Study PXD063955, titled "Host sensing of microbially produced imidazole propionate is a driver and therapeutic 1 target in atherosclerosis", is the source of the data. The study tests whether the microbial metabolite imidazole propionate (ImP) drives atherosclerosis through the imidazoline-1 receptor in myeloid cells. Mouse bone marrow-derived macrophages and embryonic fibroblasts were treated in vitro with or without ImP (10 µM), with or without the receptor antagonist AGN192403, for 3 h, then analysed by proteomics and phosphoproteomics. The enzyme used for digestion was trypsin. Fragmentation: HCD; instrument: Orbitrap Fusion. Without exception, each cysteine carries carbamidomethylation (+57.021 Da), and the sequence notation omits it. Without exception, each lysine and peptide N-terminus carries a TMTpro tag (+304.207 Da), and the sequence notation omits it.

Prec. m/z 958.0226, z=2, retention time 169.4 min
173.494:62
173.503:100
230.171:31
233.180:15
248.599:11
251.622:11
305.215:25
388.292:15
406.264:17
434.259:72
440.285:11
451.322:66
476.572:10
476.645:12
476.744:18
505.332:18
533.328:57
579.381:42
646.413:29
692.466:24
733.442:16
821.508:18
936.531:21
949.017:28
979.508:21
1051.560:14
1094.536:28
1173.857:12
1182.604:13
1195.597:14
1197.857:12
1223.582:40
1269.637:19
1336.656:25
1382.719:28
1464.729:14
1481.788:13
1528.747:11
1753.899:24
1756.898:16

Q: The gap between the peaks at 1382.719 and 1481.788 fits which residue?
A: For a gap of 99.069, the match is valine (V), with residue mass 99.068.

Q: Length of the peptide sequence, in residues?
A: Peptide length = 11 residues.

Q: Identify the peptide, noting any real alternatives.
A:
1. EVLSMDDEIQK	99%

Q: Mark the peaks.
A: 305.215: cleaved tag, 406.264: a1, 434.259: b1, 451.322: y1, 505.332: a2, 533.328: b2, 579.381: y2, 646.413: b3, 692.466: y3, 733.442: b4, 821.508: y4, 936.531: y5, 949.017: p-H2O++, 979.508: b6, 1051.560: y6, 1094.536: b7, 1182.604: y7, 1223.582: b8, 1269.637: y8, 1336.656: b9, 1382.719: y9, 1464.729: b10, 1481.788: y10